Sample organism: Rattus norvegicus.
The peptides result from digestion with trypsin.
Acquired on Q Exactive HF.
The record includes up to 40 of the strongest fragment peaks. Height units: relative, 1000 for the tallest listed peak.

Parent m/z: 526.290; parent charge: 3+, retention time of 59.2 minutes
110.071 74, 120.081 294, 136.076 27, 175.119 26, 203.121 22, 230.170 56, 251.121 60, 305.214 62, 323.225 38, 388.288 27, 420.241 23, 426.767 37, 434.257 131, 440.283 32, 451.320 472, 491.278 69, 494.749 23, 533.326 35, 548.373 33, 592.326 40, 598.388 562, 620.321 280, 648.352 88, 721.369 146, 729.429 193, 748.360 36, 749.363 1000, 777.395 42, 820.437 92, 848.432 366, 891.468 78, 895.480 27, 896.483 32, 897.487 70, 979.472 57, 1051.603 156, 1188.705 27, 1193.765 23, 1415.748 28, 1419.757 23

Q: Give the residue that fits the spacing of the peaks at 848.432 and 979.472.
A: A residue mass of 131.040, that of methionine (M), matches the observed gap of 131.040.

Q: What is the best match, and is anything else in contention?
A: [+304.2071]-EGEEVMFK[+304.2071], confident, 99%

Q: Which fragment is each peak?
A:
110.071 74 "unassigned", 120.081 294 "immonium F", 136.076 27 "unassigned", 175.119 26 "unassigned", 203.121 22 "unassigned", 230.170 56 "unassigned", 251.121 60 "unassigned", 305.214 62 "cleaved tag", 323.225 38 "unassigned", 388.288 27 "unassigned", 420.241 23 "unassigned", 426.767 37 "unassigned", 434.257 131 "b1", 440.283 32 "unassigned", 451.320 472 "y1", 491.278 69 "b2", 494.749 23 "unassigned", 533.326 35 "unassigned", 548.373 33 "unassigned", 592.326 40 "a3", 598.388 562 "y2", 620.321 280 "b3", 648.352 88 "unassigned", 721.369 146 "a4", 729.429 193 "y3", 748.360 36 "unassigned", 749.363 1000 "b4", 777.395 42 "unassigned", 820.437 92 "a5", 848.432 366 "b5", 891.468 78 "unassigned", 895.480 27 "unassigned", 896.483 32 "unassigned", 897.487 70 "unassigned", 979.472 57 "b6", 1051.603 156 "unassigned", 1188.705 27 "unassigned", 1193.765 23 "unassigned", 1415.748 28 "unassigned", 1419.757 23 "unassigned"

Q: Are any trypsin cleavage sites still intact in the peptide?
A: The peptide contains none.

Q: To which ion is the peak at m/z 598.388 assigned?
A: The peak at m/z 598.388 is assigned to y2, which represents the last 2 residues (FK), charge 1+.